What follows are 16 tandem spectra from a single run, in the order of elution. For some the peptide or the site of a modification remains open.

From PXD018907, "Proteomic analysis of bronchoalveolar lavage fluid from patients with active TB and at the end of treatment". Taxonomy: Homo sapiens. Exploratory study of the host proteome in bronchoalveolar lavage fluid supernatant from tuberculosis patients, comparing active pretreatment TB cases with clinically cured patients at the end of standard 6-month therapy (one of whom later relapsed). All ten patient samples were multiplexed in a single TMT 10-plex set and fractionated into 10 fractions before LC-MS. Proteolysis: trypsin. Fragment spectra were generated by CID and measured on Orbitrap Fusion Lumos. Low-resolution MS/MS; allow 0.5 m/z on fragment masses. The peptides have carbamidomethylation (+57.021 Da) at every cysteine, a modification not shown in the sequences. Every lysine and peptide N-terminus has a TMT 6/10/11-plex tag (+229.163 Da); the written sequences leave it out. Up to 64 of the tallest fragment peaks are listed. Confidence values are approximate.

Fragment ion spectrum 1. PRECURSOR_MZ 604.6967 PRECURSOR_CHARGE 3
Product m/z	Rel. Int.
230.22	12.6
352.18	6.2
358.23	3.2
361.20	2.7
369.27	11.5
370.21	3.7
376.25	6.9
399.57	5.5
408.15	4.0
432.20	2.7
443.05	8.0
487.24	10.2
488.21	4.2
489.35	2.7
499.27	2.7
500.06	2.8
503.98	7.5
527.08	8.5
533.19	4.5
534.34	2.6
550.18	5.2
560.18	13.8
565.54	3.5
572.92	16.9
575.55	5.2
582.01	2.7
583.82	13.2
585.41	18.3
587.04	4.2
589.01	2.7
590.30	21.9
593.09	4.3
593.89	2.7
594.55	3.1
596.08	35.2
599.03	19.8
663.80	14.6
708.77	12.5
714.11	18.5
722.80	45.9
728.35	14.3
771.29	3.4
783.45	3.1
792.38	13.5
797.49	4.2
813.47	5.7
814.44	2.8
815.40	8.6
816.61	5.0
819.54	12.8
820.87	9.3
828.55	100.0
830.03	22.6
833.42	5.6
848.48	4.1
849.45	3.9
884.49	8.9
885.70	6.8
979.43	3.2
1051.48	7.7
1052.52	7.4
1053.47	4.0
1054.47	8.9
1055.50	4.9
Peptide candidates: {"QELNTIASKPPR": "99%"}
Backbone bonds with an ion: 7 of 11
Source protein: Integrin alpha-M (ITGAM, P11215)
Fragment annotation: 352.18 [y(3)-17] | 358.23 [b(1)] | 369.27 [y(3)] | 370.21 [y(3)+i] | 487.24 [b(2)] | 488.21 [b(2)+i] | 499.27 [y(7)(2+)] | 599.03 [precursor-18(3+)] | 663.80 [y(10)(2+)] | 722.80 [b(9)(2+)] | 728.35 [y(11)(2+)] | 797.49 [b(5)-18] | 813.47 [y(5)] | 814.44 [y(5)+i] | 815.40 [b(5)] | 819.54 [b(11)(2+)] | 884.49 [y(6)]

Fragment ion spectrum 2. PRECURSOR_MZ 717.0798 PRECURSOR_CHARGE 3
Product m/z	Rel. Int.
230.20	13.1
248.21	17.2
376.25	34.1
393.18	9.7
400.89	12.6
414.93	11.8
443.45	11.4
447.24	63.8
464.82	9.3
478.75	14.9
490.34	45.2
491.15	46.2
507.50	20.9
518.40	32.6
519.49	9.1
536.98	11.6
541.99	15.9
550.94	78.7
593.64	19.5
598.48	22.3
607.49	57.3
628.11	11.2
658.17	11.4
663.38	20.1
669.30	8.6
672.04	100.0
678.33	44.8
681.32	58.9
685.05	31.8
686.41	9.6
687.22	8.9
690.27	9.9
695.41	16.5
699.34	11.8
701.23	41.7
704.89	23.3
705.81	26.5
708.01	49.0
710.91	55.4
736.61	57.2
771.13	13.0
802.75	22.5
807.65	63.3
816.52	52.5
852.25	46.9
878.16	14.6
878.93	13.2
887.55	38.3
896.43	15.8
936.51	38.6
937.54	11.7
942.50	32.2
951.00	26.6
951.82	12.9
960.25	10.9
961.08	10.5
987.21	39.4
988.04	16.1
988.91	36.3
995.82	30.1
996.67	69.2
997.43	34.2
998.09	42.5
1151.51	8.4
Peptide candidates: {"KQLGAGSIEECAAK": "99%"}
Backbone bonds with an ion: 11 of 13
Source protein: Plasminogen (PLG, P00747)
Fragment annotation: 376.25 [y(1)] | 414.93 [b(3)(2+)] | 443.45 [b(4)(2+)] | 447.24 [y(2)] | 478.75 [b(5)(2+)] | 507.50 [b(6)(2+)] | 518.40 [y(3)] | 519.49 [y(3)+i] | 541.99 [b(7)-18(2+)] | 550.94 [b(7)(2+)] | 598.48 [b(8)-18(2+)] | 607.49 [b(8)(2+)] | 672.04 [b(9)(2+)] | 678.33 [y(4)] | 736.61 [b(10)(2+)] | 807.65 [y(5) or b(11)-18(2+)] | 816.52 [b(11)(2+)] | 852.25 [b(12)(2+)] | 887.55 [b(13)(2+)] | 936.51 [y(6)] | 937.54 [y(6)+i]

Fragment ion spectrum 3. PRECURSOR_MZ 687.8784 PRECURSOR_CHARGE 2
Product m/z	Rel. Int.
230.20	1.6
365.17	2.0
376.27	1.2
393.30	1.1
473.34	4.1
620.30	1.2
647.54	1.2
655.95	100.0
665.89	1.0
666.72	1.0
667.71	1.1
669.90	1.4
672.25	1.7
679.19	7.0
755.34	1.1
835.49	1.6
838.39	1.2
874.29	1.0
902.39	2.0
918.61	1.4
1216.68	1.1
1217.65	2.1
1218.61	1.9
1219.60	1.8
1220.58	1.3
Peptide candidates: {"YM[Oxidation]SQFPK": "90%"}
Backbone bonds with an ion: 3 of 6
Source protein: Polypeptide N-acetylgalactosaminyltransferase 5 (GALNT5, Q7Z7M9)
Fragment annotation: 365.17 [a(1)] | 376.27 [y(1)] | 473.34 [y(2)] | 755.34 [b(4)] | 902.39 [b(5)]

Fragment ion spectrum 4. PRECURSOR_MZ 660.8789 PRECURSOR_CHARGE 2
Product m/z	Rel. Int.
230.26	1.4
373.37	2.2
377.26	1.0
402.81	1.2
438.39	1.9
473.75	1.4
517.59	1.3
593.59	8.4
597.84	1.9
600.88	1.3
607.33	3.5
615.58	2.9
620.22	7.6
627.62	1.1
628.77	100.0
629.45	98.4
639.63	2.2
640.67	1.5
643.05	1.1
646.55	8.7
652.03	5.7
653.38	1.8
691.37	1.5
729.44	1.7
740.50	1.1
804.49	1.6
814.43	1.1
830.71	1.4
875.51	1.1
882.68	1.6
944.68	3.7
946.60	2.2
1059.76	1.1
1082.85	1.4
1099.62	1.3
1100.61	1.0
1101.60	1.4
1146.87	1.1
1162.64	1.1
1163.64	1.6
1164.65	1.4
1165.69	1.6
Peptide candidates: {"M[Oxidation]NTVIAALSR": "90%"}
Backbone bonds with an ion: 3 of 9
Source protein: Corticosteroid-binding globulin (SERPINA6, P08185)
Fragment annotation: 652.03 [precursor-18(2+)] | 804.49 [b(5)] | 944.68 [y(9)] | 946.60 [b(7)]

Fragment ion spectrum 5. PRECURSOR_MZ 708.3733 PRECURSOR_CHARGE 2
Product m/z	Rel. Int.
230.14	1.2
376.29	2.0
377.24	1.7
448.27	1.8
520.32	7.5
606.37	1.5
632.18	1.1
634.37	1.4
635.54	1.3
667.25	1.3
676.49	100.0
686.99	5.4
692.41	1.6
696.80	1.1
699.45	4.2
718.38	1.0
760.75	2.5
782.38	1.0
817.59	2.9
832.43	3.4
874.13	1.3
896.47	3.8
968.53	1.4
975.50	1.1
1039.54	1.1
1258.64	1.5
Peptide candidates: {"FAWM[Oxidation]DGSK": "90%"}
Backbone bonds with an ion: 4 of 7
Source protein: Macrophage mannose receptor 1 (MRC1, P22897)
Fragment annotation: 376.29 [y(1)] | 448.27 [b(2)] | 520.32 [y(3)] | 606.37 [a(3)] | 634.37 [b(3)] | 699.45 [precursor-18(2+)] | 896.47 [b(5)]

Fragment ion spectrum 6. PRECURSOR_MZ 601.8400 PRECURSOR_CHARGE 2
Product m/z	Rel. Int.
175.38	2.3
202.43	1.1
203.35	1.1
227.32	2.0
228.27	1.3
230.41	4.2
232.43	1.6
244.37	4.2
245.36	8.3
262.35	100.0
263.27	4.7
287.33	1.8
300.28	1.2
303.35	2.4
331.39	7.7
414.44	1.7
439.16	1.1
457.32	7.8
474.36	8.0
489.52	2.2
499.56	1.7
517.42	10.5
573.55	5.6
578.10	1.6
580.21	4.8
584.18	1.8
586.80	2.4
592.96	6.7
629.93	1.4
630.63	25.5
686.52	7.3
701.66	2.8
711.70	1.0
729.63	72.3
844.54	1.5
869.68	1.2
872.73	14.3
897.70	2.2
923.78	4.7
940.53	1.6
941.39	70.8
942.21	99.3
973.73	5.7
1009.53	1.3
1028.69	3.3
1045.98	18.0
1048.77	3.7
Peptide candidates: {"TWLVPDSR": "99%"}
Backbone bonds with an ion: 6 of 7
Source protein: Mucin-5B (MUC5B, Q9HC84)
Fragment annotation: 175.38 [y(1)] | 244.37 [y(2)-18] | 245.36 [y(2)-17] | 262.35 [y(2)] | 303.35 [a(1)] | 331.39 [b(1)] | 457.32 [y(4)-17] | 474.36 [y(4)] | 489.52 [a(2)] | 517.42 [b(2)] | 573.55 [y(5)] | 592.96 [precursor-18(2+)] | 630.63 [b(3)] | 686.52 [y(6)] | 701.66 [a(4)] | 729.63 [b(4)] | 872.73 [y(7)] | 923.78 [b(6)-18] | 1028.69 [b(7)]

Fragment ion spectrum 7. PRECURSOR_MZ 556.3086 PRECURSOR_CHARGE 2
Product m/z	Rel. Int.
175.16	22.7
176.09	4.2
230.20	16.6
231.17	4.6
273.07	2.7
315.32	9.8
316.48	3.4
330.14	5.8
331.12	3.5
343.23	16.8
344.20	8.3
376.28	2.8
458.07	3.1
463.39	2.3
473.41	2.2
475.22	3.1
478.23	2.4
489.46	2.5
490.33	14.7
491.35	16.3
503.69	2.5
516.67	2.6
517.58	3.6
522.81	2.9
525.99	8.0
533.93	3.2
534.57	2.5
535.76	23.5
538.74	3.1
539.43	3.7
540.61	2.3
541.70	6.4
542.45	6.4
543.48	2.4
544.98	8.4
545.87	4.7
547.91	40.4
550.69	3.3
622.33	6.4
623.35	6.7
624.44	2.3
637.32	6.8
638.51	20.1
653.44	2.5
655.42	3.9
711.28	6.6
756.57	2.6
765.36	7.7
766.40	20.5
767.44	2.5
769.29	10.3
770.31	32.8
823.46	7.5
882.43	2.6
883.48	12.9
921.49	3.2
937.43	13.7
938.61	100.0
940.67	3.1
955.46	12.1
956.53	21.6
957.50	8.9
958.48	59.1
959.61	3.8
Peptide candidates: {"LFFEGNR": "98%"}
Backbone bonds with an ion: 6 of 6
Source protein: Protein disulfide-isomerase-like protein of the testis (PDILT, Q8N807)
Fragment annotation: 175.16 [y(1)] | 315.32 [a(1)] | 343.23 [b(1)] | 475.22 [y(4)] | 490.33 [b(2)] | 622.33 [y(5)] | 637.32 [b(3)] | 766.40 [b(4)] | 767.44 [b(4)+i] | 769.29 [y(6)] | 823.46 [b(5)] | 937.43 [b(6)]

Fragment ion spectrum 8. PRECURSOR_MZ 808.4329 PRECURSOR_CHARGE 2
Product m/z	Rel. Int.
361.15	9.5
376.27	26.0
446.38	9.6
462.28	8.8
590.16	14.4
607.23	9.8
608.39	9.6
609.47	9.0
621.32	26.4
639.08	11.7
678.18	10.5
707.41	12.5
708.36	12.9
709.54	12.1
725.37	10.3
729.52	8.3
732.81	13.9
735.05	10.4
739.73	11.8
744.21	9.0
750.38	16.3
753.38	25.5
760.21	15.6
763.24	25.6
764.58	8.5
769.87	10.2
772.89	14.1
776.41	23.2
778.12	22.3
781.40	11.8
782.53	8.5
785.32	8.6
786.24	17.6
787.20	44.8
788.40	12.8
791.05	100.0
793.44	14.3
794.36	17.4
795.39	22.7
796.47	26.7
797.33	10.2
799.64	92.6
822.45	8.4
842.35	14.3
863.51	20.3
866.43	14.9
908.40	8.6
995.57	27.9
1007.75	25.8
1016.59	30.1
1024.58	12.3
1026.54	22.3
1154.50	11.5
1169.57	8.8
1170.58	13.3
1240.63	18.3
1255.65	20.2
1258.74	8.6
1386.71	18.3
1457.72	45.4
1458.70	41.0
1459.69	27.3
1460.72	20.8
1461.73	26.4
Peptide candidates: {"MTQYLENMK": "99%"}
Backbone bonds with an ion: 7 of 8
Source protein: NADH-cytochrome b5 reductase 2 (CYB5R2, Q6BCY4)
Fragment annotation: 361.15 [b(1)] | 376.27 [y(1)] | 462.28 [b(2)] | 621.32 [y(3)] | 725.37 [a(4)] | 750.38 [y(4)] | 753.38 [b(4)] | 799.64 [precursor-18(2+)] | 863.51 [y(5)] | 866.43 [b(5)] | 995.57 [b(6)] | 1026.54 [y(6)] | 1154.50 [y(7)] | 1240.63 [b(8)] | 1255.65 [y(8)]

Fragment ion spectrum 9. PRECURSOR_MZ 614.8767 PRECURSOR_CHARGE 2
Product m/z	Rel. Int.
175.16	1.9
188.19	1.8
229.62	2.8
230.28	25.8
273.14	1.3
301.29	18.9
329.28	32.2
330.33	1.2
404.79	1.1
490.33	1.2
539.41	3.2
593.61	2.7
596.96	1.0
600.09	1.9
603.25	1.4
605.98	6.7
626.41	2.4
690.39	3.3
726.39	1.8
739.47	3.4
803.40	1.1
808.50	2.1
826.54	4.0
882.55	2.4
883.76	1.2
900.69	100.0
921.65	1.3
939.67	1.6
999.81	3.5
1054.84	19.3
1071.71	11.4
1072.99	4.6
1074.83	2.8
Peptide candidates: {"VPISLSIDR": "99%"}
Backbone bonds with an ion: 7 of 8
Source protein: BPI fold-containing family B member 1 (BPIFB1, Q8TDL5)
Fragment annotation: 175.16 [y(1)] | 301.29 [a(1)] | 329.28 [b(1)] | 539.41 [b(3)] | 605.98 [precursor-18(2+)] | 626.41 [b(4)] | 690.39 [y(6)] | 739.47 [b(5)] | 808.50 [b(6)-18] | 826.54 [b(6)] | 882.55 [y(8)-18] | 900.69 [y(8)] | 921.65 [b(7)-18] | 939.67 [b(7)] | 1054.84 [b(8)]

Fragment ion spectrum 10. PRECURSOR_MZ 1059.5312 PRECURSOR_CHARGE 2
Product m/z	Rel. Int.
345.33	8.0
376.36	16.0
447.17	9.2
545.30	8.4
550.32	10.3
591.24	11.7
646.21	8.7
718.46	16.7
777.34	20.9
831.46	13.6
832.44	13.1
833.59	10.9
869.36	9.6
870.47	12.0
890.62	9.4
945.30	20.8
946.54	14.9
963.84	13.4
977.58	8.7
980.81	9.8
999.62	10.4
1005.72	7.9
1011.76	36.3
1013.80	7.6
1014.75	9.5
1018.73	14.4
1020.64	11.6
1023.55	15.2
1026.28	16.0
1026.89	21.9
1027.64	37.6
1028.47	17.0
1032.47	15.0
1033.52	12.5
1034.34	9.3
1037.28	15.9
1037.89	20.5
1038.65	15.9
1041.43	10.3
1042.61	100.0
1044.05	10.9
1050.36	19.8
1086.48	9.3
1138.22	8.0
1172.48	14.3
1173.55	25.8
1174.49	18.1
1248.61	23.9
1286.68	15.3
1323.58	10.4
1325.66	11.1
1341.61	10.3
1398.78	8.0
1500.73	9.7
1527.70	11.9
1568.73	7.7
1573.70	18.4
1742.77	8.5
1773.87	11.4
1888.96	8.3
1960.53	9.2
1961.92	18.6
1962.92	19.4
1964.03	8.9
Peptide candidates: {"WETFCTSSLGETNK": "90%"}
Backbone bonds with an ion: 9 of 13
Source protein: Serine/threonine-protein phosphatase 6 regulatory subunit 3 (PPP6R3, Q5H9R7)
Fragment annotation: 376.36 [y(1)] | 545.30 [b(2)] | 591.24 [y(3)] | 646.21 [b(3)] | 777.34 [y(5)] | 890.62 [y(6)] | 977.58 [y(7)] | 1050.36 [precursor-18(2+)] | 1323.58 [b(9)-18] | 1325.66 [y(10)] | 1341.61 [b(9)] | 1398.78 [b(10)] | 1527.70 [b(11)] | 1573.70 [y(12)] | 1742.77 [b(13)]

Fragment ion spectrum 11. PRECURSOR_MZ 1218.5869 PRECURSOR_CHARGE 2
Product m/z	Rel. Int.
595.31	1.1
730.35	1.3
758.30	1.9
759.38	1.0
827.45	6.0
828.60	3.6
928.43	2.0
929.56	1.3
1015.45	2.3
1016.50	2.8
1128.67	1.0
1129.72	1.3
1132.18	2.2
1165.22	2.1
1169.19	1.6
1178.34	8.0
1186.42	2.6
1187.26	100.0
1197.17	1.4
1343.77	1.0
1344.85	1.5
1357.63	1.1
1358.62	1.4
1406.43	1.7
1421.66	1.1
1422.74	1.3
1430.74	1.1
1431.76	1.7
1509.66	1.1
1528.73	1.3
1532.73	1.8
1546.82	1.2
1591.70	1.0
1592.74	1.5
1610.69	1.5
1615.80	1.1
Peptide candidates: {"DSYYM[Oxidation]TSSQLSTPLQQWR": "90%"}
Backbone bonds with an ion: 3 of 17
Fragment annotation: 827.45 [y(6)] | 828.60 [y(6)+i] | 928.43 [y(7)] | 929.56 [y(7)+i] | 1015.45 [y(8)]

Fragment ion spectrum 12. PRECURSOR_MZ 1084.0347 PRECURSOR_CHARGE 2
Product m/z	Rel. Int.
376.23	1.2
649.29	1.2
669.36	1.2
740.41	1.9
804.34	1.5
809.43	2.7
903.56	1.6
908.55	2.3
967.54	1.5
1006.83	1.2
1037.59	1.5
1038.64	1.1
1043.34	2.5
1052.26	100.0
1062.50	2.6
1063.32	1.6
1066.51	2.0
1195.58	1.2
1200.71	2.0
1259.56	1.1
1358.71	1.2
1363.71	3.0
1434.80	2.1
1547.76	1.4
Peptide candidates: {"EGGM[Oxidation]LAYYEVCSWK": "90%"}
Backbone bonds with an ion: 6 of 13
Source protein: Chitotriosidase-1 (CHIT1, Q13231)
Fragment annotation: 809.43 [y(4)] | 908.55 [y(5)] | 967.54 [b(7)] | 1037.59 [y(6)] | 1038.64 [y(6)+i] | 1358.71 [b(10)] | 1363.71 [y(8)] | 1434.80 [y(9)]

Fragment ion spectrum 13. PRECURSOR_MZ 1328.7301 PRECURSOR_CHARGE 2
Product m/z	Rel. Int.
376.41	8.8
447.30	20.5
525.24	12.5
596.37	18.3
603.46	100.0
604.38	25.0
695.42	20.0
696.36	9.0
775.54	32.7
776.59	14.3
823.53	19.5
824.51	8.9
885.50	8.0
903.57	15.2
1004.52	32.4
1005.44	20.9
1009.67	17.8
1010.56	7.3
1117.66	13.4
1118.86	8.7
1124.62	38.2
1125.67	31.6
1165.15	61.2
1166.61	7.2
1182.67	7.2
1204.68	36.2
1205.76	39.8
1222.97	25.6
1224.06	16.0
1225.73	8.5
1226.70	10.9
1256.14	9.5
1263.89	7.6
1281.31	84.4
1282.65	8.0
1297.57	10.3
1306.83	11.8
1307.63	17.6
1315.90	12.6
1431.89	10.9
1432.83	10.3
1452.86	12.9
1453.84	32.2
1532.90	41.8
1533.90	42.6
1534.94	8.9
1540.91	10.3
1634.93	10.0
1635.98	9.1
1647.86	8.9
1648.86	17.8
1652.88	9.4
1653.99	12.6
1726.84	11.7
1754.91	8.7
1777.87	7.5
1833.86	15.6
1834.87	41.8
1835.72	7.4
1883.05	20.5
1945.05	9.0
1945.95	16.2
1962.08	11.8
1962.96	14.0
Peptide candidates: {"VPVAVQGEDTVQSLTQGDGVAK": "99%"}
Backbone bonds with an ion: 15 of 21
Source protein: Complement C3 (C3, P01024)
Fragment annotation: 376.41 [y(1)] | 447.30 [y(2)] | 525.24 [b(3)] | 596.37 [b(4)] | 603.46 [y(4)] | 604.38 [y(4)+i] | 695.42 [b(5)] | 696.36 [b(5)+i] | 775.54 [y(6)] | 776.59 [y(6)+i] | 823.53 [b(6)] | 824.51 [b(6)+i] | 885.50 [y(7)-18] | 903.57 [y(7)] | 1004.52 [y(8)] | 1005.44 [y(8)+i] | 1009.67 [b(8)] | 1010.56 [b(8)+i] | 1117.66 [y(9)] | 1124.62 [b(9)] | 1125.67 [b(9)+i] | 1204.68 [y(10)] | 1225.73 [b(10)] | 1307.63 [b(11)-17] | 1431.89 [y(12)] | 1432.83 [y(12)+i] | 1452.86 [b(12)] | 1532.90 [y(13)] | 1533.90 [y(13)+i] | 1634.93 [b(14)-18] | 1635.98 [b(14)-18+i] | 1647.86 [y(14)] | 1652.88 [b(14)] | 1833.86 [y(16)] | 1945.05 [y(17)-17] | 1962.08 [y(17)] | 1962.96 [y(17)+i]

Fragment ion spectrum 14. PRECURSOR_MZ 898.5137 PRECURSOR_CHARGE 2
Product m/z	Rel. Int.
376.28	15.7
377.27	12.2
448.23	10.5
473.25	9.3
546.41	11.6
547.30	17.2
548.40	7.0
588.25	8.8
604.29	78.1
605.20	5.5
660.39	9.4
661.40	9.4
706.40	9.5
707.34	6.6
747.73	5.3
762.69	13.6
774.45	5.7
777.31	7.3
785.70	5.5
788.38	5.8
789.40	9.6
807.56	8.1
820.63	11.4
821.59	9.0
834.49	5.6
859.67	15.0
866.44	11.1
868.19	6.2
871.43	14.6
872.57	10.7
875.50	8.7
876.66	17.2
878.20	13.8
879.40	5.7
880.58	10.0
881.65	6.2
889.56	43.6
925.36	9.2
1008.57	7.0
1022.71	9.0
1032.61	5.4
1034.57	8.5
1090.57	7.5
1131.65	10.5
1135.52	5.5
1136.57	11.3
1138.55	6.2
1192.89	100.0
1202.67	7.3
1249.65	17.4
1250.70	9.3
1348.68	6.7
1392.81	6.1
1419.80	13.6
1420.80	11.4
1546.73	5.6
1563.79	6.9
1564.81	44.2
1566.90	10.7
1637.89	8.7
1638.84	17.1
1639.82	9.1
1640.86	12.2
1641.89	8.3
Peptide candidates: {"TTNESLLTSFPK": "90%"}
Backbone bonds with an ion: 5 of 11
Source protein: RB1-inducible coiled-coil protein 1 (RB1CC1, Q8TDY2)
Fragment annotation: 376.28 [y(1)] | 473.25 [y(2)] | 546.41 [b(3)] | 762.69 [b(5)] | 875.50 [b(6)] | 889.56 [precursor-18(2+)] | 1034.57 [y(7)] | 1392.81 [a(11)]

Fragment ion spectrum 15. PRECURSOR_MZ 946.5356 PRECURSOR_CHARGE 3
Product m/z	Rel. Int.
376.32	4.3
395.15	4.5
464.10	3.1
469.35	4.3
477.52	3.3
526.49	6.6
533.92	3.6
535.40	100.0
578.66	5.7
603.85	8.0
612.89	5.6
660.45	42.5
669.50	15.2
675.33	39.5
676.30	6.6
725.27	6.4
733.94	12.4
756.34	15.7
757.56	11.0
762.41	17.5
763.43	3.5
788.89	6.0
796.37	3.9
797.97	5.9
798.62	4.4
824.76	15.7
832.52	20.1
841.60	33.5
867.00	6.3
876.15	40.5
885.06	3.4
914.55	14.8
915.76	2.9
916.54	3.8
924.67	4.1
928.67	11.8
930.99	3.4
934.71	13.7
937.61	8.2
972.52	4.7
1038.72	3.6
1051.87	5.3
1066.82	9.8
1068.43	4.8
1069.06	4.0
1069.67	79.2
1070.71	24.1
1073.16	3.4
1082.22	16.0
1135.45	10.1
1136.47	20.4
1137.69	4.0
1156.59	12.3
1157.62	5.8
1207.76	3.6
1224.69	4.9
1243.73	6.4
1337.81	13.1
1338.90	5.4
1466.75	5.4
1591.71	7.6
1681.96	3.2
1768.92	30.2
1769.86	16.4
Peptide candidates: {"TPSPLVLEGTIEQSSPPLSPTTK": "99%"}
Backbone bonds with an ion: 14 of 22
Source protein: Lymphocyte-specific protein 1 (LSP1, P33241)
Fragment annotation: 376.32 [y(1)] | 477.52 [y(2)] | 535.40 [y(8)(2+)] | 660.45 [b(11)-18(2+)] | 669.50 [b(11)(2+)] | 675.33 [y(4)] | 676.30 [y(4)+i] | 733.94 [b(12)(2+)] | 762.41 [y(5)] | 763.43 [y(5)+i] | 797.97 [b(13)(2+)] | 824.76 [b(6)] | 832.52 [b(14)-18(2+)] | 841.60 [b(14)(2+)] | 876.15 [b(15)-18(2+)] | 885.06 [b(15)(2+)] | 924.67 [b(16)-18(2+)] | 937.61 [b(7)] | 972.52 [y(7)] | 1066.82 [b(8)] | 1069.67 [y(8)] | 1070.71 [y(8)+i] | 1073.16 [b(19)-18(2+)] | 1082.22 [b(19)(2+)] | 1156.59 [y(9)] | 1157.62 [y(9)+i] | 1224.69 [b(10)] | 1243.73 [y(10)] | 1337.81 [b(11)] | 1338.90 [b(11)+i] | 1466.75 [b(12)] | 1681.96 [b(14)] | 1768.92 [b(15)] | 1769.86 [b(15)+i]

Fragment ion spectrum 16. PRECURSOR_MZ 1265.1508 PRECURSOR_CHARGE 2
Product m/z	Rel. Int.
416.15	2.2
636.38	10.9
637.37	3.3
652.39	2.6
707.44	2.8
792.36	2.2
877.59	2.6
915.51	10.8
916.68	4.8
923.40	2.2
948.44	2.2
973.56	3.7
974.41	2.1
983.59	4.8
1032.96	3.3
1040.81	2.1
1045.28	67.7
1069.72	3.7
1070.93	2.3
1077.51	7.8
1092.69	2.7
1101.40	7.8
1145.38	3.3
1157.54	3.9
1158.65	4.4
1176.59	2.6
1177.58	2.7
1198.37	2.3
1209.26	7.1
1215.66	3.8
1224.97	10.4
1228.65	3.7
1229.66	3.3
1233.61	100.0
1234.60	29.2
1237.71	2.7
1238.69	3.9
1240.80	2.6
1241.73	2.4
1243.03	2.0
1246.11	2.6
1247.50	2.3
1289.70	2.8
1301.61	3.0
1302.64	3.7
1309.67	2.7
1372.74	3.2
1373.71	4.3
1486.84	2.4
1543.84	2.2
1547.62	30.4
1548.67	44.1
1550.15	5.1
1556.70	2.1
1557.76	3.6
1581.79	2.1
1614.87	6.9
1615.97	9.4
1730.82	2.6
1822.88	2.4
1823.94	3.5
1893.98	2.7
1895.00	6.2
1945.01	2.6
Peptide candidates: {"VPSTETEALASNLMGM[Oxidation]FEK": "70%", "VPSTETEALASNLM[Oxidation]GMFEK": "20%"}
Source protein: Rab GDP dissociation inhibitor alpha (GDI1, P31150)
Fragment annotation (first sequence): 652.39 [y(3)] | 973.56 [b(7)] | 974.41 [b(7)+i] | 1157.54 [b(9)] | 1228.65 [b(10)] | 1229.66 [b(10)+i] | 1301.61 [y(9)] | 1372.74 [y(10)] | 1556.70 [y(12)] | 1730.82 [b(15)]